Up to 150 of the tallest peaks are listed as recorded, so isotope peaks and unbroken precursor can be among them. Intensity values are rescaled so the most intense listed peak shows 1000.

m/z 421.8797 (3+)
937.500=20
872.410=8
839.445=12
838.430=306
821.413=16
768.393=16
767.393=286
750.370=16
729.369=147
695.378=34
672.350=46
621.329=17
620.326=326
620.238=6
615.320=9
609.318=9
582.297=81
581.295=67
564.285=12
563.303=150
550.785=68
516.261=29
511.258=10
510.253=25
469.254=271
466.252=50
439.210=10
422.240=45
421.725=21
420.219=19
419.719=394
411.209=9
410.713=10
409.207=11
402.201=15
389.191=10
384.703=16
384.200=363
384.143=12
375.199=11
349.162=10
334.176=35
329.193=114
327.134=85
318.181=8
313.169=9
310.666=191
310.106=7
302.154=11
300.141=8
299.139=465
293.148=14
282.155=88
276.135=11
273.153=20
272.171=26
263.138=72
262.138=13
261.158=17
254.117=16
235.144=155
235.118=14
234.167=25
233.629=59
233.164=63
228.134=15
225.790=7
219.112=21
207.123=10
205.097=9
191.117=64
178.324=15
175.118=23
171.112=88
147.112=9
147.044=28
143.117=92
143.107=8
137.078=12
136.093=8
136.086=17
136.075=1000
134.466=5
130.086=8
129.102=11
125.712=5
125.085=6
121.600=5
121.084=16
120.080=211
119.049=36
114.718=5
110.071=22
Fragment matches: {"110.07": "H immonium", "120.08": "F immonium", "121.08": "F immonium M+1", "136.08": "Y immonium", "137.08": "Y immonium M+1", "143.12": "VA-CO internal", "171.11": "VA internal", "175.12": "y_1", "191.12": "AF-CO internal", "205.10": "FG internal", "207.12": "PH-CO internal", "219.11": "AF internal", "233.63": "y_4++", "235.12": "PH internal", "235.14": "YV-CO internal", "263.14": "YV internal", "272.17": "y_2", "276.14": "AFG internal", "282.16": "y_5++", "299.14": "a_2", "300.14": "a_2 M+1", "302.15": "y_6-NH3++", "310.67": "y_6++", "313.17": "y_9+++", "318.18": "VAF internal", "327.13": "b_2", "329.19": "y_3", "334.18": "YVA internal", "349.16": "GPHG internal", "384.20": "y_7++", "384.70": "y_7++ M+1", "389.19": "PHGP internal", "411.21": "y_8-NH3++", "419.72": "y_8++", "420.22": "y_8++ M+1", "439.21": "FGPH internal", "466.25": "y_4", "469.25": "y_9++", "550.79": "y_10++", "563.30": "y_5", "620.33": "y_6", "621.33": "y_6 M+1", "750.37": "y_7-NH3", "767.39": "y_7", "768.39": "y_7 M+1", "838.43": "y_8", "937.50": "y_9"}
Proposed peptide: YYVAFGPHGPR 0.99
Molecular formula: C61H82N16O14; Calculated monoisotopic mass: 1262.6196 Da; Explained intensity: 84%; Backbone bonds with an ion: 10 of 10; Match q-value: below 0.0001; Observed mass: 1262.617 Da; Cleavage: one end was not made by the enzyme

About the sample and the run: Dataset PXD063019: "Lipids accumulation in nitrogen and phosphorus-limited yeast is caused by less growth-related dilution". Organisms in this study: Yarrowia lipolytica and Rhodotorula toruloides. The peptides result from digestion with trypsin. The spectra were recorded with HCD fragmentation.